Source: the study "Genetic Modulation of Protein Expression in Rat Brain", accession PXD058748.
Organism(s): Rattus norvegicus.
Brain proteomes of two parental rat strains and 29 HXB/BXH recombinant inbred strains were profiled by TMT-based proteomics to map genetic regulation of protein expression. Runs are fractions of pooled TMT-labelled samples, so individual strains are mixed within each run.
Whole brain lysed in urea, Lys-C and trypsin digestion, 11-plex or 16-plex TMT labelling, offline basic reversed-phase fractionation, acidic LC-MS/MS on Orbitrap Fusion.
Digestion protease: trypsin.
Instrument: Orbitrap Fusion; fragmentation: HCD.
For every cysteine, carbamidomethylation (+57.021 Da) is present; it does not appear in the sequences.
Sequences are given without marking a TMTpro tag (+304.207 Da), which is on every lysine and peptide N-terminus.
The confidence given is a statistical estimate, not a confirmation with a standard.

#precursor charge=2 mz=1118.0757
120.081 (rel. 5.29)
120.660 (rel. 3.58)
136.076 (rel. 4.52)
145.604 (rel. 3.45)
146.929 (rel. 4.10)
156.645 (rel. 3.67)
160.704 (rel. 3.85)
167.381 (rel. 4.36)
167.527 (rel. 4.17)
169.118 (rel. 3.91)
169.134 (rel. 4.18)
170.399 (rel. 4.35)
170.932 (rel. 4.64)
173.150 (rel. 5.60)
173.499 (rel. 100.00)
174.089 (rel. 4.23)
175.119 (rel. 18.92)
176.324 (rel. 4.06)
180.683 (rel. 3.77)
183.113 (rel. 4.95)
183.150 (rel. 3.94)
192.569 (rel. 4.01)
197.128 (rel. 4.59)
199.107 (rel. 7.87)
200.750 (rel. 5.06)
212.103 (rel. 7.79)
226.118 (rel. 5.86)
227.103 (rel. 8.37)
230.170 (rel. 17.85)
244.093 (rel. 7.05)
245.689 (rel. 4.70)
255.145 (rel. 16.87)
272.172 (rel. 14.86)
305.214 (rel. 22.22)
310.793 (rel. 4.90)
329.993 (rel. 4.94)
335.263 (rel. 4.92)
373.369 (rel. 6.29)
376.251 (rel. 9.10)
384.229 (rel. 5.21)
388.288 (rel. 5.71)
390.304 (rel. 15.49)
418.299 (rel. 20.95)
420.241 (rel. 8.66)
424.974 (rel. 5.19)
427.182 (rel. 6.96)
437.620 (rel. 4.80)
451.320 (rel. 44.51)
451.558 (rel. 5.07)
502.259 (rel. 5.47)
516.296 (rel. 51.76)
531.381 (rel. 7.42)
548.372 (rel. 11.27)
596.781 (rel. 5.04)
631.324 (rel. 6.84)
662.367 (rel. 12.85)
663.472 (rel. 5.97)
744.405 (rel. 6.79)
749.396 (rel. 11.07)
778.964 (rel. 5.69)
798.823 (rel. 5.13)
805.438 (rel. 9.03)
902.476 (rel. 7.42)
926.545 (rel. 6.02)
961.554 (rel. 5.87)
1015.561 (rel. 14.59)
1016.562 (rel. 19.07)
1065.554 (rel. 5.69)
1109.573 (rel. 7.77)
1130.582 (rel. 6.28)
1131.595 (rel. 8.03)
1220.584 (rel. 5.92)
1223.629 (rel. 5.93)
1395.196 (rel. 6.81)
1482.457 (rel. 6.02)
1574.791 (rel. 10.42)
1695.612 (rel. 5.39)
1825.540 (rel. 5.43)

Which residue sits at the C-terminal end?
That is arginine (R).

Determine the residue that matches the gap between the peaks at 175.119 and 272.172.
Observed 97.053, residue mass 97.053, matched to proline (P).

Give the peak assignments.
{"y1 +R": 175.119, "y2 +P": 272.172, "y4 +LM": 516.296, "y5 +D": 631.324, "y8 +SLA": 902.476, "y9 +L": 1015.561, "y10 +D": 1130.582, "b1 +I": 418.299, "b3 +ED": 662.367, "b4 +S": 749.396, "y2-NH3": 255.145, "a1": 390.304, "p-NH3++": 1109.573, "intact tag": 305.214, "y10 13C": 1131.595}

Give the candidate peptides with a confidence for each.
IEDSINEDLSLADLMPR [almost certain]